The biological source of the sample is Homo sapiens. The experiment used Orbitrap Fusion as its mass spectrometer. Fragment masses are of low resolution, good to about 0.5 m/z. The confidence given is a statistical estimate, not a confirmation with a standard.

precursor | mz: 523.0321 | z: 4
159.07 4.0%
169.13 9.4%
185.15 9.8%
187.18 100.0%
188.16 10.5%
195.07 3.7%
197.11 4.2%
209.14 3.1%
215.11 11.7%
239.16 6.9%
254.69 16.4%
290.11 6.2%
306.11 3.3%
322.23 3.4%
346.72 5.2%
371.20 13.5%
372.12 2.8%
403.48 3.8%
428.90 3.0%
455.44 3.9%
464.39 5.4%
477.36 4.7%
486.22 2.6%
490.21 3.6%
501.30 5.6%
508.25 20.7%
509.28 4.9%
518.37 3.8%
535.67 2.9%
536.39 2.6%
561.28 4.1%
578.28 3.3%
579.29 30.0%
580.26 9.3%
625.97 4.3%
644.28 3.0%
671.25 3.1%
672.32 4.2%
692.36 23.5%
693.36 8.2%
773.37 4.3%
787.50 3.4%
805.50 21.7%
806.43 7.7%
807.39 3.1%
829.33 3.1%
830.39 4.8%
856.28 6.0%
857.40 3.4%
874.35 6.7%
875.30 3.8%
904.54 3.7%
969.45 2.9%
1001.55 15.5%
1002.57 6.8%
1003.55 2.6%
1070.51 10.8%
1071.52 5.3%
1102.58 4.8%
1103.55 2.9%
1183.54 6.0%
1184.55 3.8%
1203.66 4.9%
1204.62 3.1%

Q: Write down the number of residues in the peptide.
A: 19 residues long.

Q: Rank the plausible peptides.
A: {"TITGFQTHTTPVLLAHGER[Label:13C(6)15N(4)]": "99%"}

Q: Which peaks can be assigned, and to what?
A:
185.15 → y1+
371.20 → y3+
508.25 → y4+
254.69 → y4++
579.29 → y5+
290.11 → y5++
692.36 → y6+
346.72 → y6++
805.50 → y7+
904.54 → y8+
1001.55 → y9+
501.30 → y9++
1102.58 → y10+
1203.66 → y11+
215.11 → b2+
490.21 → y4-H2O+
561.28 → y5-H2O+
787.50 → y7-H2O+
197.11 → b2-H2O+
969.45 → b9-H2O+
1070.51 → b10-H2O+
187.18 → a2+
372.12 → y3+ iso1
509.28 → y4+ iso1
580.26 → y5+ iso1
693.36 → y6+ iso1
806.43 → y7+ iso1
1002.57 → y9+ iso1
1103.55 → y10+ iso1
1204.62 → y11+ iso1

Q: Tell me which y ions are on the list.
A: y1, y3, y4, y5, y6, y7, y8, y9, y10 and y11.

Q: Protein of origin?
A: 26S proteasome non-ATPase regulatory subunit 2 (PSMD2, Q13200), residues 861 to 879.

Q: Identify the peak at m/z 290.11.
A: m/z: 290.11 | Ion: y5++ | Description: the last 5 residues (AHGER), charge 2+

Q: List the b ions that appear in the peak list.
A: b2.